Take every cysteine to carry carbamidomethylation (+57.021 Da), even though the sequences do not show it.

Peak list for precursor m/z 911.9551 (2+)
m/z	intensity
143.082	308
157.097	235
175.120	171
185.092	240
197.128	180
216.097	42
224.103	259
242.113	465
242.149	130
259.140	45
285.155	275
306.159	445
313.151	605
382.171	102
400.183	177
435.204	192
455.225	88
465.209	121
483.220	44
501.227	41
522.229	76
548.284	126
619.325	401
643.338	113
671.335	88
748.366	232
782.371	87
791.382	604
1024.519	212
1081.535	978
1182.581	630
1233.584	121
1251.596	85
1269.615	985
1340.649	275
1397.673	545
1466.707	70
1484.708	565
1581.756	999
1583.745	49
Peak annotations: 143.08: b2, 157.10: PS-28 internal, 175.12: y1, 185.09: PS internal, 197.13: VP internal, 216.10: SGA internal, 224.10: PSG-18 internal, 242.11: PSG internal, 242.15: b3, 306.16: y2, 313.15: PSGA internal, 400.18: PSGAS internal, 435.20: y3, 501.23: PSGAST internal, 548.28: y4, 619.33: y5, 748.37: y6, 782.37: y15-18^2+, 791.38: y15^2+, 1024.52: y8, 1081.54: y9, 1182.58: y10, 1251.60: y11-18, 1269.62: y11, 1340.65: y12, 1397.67: y13, 1466.71: y14-18, 1484.71: y14, 1581.76: y15
Likeliest peptide: AAVPSGASTGIYEALEMR 0.99
Theoretical neutral mass: 1821.8931 Da | Error: +1.4 ppm | Protein: Enolase (DPMN_159151, A0A9D4IQG2) | Residues: 33-50 | Organism: Dreissena polymorpha | Stretches of unproven order: I11-Y12

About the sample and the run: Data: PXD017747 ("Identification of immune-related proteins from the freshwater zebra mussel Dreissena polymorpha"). Taxon: Dreissena polymorpha. Digestion was done with trypsin. Spectra from Q Exactive HF.